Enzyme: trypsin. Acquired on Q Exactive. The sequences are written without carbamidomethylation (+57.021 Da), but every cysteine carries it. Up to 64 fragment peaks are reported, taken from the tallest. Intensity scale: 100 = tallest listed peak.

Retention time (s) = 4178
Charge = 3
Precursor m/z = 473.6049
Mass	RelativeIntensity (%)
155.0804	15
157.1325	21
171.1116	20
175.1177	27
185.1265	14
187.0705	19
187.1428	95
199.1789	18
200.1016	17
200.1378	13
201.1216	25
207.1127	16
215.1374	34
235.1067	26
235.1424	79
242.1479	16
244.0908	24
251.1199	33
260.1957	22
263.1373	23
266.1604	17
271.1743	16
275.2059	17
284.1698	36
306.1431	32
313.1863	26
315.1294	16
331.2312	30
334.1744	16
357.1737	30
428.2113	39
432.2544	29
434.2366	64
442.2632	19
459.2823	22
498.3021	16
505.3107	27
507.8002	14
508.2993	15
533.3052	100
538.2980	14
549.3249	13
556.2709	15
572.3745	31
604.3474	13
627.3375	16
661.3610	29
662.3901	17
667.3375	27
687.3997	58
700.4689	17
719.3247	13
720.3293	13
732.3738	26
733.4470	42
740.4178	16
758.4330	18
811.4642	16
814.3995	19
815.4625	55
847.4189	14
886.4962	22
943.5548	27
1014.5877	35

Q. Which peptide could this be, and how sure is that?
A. KAAYVAGADLQALK [99%]

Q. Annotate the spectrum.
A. y(2) (260.1957), y(3) (331.2312), y(4) (459.2823), y(5) (572.3745), y(6) (687.3997), y(7) (758.4330), y(8) (815.4625), y(9) (886.4962), b(2) (200.1378), b(3) (271.1743), b(4) (434.2366), b(5) (533.3052), b(6) (604.3474), b(7) (661.3610), b(9) (847.4189), y(4)-NH3 (442.2632), y(7)-H2O (740.4178), a(5) (505.3107), AGA internal (200.1016), GAD internal (244.0908), AAY internal (306.1431), LQA internal (313.1863), AGAD internal (315.1294), AYV internal (334.1744), DLQ internal (357.1737), ADLQ internal (428.2113)

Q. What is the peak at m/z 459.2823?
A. The peak at m/z 459.2823 is assigned to y(4), which represents the last 4 residues (QALK), charge 1+.

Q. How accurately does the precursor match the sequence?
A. 0.0 ppm, based on a calculated m/z of 473.6049.

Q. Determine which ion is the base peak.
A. Assignment for m/z 533.3052: b(5), i.e. the first 5 residues (KAAYV), charge 1+.

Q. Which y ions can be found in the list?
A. y2, y3, y4, y5, y6, y7, y8 and y9.